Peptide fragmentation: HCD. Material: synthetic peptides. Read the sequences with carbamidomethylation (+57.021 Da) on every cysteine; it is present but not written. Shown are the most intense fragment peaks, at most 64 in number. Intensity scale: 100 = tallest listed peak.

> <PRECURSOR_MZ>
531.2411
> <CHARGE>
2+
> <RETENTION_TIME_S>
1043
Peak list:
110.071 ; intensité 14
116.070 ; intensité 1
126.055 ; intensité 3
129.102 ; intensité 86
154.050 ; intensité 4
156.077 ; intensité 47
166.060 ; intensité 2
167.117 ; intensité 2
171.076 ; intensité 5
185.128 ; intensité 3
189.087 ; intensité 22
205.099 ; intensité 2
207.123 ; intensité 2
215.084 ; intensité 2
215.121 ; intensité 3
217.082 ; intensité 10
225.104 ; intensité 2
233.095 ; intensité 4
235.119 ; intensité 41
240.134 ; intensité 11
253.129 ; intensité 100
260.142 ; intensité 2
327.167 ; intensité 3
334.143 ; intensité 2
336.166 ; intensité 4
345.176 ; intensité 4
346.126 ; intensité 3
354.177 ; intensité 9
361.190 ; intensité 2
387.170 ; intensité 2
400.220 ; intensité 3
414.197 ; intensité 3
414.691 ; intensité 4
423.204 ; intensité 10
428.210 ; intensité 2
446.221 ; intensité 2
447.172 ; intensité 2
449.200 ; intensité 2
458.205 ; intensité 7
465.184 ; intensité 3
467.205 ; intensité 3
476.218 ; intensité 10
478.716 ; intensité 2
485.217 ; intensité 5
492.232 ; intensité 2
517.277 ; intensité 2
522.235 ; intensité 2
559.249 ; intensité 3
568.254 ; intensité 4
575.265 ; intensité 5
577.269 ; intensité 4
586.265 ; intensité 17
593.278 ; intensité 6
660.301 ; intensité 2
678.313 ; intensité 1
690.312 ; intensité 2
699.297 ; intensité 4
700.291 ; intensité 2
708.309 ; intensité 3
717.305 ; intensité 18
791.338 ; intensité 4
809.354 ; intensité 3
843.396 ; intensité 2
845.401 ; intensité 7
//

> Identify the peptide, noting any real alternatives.
  SEKMTMTPH (99%)

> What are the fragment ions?
156.077 y1, 253.129 y2, 354.177 y3, 485.217 y4, 586.265 y5, 717.305 y6, 845.401 y7, 423.204 y7^2+, 217.082 b2, 345.176 b3, 476.218 b4, 577.269 b5, 708.309 b6, 809.354 b7, 235.119 y2-H2O, 336.166 y3-H2O, 467.205 y4-H2O, 568.254 y5-H2O, 699.297 y6-H2O, 414.197 y7-H2O^2+, 414.691 y7-NH3^2+, 478.716 y8-H2O^2+, 327.167 b3-H2O, 458.205 b4-H2O, 559.249 b5-H2O, 791.338 b7-H2O, 189.087 a2, 522.235 precursor-H2O^2+, 205.099 int. MT-CO, 215.084 int. MT-H2O, 233.095 int. MT, 260.142 int. KM, 334.143 int. TMT, 361.190 int. KMT, 465.184 int. MTMT, 492.232 int. KMTM, 110.071 immonium H

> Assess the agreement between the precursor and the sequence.
Computed m/z 531.2414, giving -0.5 ppm error.

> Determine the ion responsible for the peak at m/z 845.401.
The peak at m/z 845.401 is assigned to y7, which represents the last 7 residues (KMTMTPH), charge 1+.

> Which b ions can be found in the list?
b2, b3, b4, b5, b6 and b7.

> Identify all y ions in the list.
y1, y2, y3, y4, y5, y6 and y7.